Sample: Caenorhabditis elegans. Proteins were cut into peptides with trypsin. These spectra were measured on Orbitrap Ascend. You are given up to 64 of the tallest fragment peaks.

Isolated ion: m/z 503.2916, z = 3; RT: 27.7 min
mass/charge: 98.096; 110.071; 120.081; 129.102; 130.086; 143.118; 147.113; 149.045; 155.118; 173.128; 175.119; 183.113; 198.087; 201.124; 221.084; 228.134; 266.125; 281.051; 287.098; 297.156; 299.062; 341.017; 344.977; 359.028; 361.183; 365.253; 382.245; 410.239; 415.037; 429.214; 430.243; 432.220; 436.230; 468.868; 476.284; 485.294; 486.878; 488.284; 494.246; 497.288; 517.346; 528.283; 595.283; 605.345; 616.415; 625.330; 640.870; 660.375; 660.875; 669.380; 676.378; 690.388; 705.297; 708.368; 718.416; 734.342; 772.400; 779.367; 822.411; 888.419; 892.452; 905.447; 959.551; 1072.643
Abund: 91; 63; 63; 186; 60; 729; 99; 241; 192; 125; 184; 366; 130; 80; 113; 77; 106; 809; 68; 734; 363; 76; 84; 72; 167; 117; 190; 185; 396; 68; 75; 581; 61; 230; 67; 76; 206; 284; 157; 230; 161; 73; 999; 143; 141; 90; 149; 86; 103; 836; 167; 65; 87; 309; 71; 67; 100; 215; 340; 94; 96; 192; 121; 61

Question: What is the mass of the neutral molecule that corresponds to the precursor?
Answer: 1506.853 Da, calculated as (m/z − 1.00728) × 3.

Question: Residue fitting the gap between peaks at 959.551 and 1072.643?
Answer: Taking the difference yields 113.092, in agreement with leucine or isoleucine (L/I), residue mass 113.084.

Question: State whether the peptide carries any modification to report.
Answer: Yes, record carbamidomethylation on the N-terminus.

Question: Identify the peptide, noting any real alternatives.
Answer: [Carbamidomethyl]-IGAHIDDIVNKKK - probable, 85%; something else - outside chance, 15%

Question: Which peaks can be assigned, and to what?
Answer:
m/z 110.071: imm. H
m/z 129.102: y1-18
m/z 130.086: y1-17
m/z 143.118: a1
m/z 147.113: y1
m/z 228.134: b2
m/z 266.125: internal-GAH
m/z 365.253: y6^2
m/z 436.230: b4
m/z 497.288: p-18^3
m/z 517.346: y4
m/z 616.415: y5
m/z 640.870: y11^2
m/z 660.375: y12-18^2
m/z 660.875: y12-18^2 iso1
m/z 669.380: y12^2
m/z 779.367: b7
m/z 892.452: b8
m/z 959.551: y8
m/z 1072.643: y9

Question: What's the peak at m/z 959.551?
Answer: The m/z 959.551 peak is y8, meaning the last 8 residues (DDIVNKKK), charge 1+.

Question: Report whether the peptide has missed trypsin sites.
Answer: n = 2; after K11 and K12.